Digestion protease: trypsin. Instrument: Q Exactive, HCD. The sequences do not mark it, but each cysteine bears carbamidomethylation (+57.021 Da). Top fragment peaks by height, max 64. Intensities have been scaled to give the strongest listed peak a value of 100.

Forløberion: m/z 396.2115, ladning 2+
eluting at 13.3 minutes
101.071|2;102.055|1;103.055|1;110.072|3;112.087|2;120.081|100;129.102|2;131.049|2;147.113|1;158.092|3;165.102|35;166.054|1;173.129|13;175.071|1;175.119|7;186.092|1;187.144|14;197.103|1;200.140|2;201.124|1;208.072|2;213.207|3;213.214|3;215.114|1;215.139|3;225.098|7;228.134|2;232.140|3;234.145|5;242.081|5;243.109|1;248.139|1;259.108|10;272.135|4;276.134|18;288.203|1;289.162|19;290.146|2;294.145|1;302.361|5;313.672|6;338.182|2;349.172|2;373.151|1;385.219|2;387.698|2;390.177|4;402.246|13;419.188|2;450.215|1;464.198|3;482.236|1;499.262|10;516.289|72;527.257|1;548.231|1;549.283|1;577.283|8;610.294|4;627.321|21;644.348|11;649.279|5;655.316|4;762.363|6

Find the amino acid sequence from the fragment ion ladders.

The precursor appears at m/z 396.2115 with charge 2+; its neutral mass is 790.408 Da.

y series | from C-terminus | start H2O + H+ (19.018):
y1 175.119: +156.101 = R
y2 232.140: +57.021 = G
y3 289.162: +57.022 = G
y4 402.246: +113.084 = L/I
y5 516.289: +114.043 = N
y6 644.348: +128.059 = Q
Step from the final y ion to the whole peptide (MH+): 147.07 = F

b series, read from the N-terminus, starting from a proton (1.007):
b2 276.134: +275.127 = a gap consistent with F + Q, or K + M(+15.99)
b3 390.177: +114.043 = N

Match: FQNLGGR, calculated mass 790.409 Da. The mass differences alone cannot distinguish L from I.

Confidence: confident, 99%
Peaks accounted for:
120.081  imm F
516.289  y5
627.321  y6-NH3
289.162  y3
276.134  b2
402.246  y4
644.348  y6
499.262  y5-NH3
259.108  b2-NH3
175.119  y1
272.135  y3-NH3
390.177  b3
232.140  y2
158.092  y1-NH3
200.140  int. NL-CO
228.134  int. NL
101.071  imm Q
385.219  y4-NH3
112.087  imm R-NH3
387.698  precursor-NH3 2+
248.139  a2
373.151  b3-NH3
215.114  y2-NH3
243.109  int. QN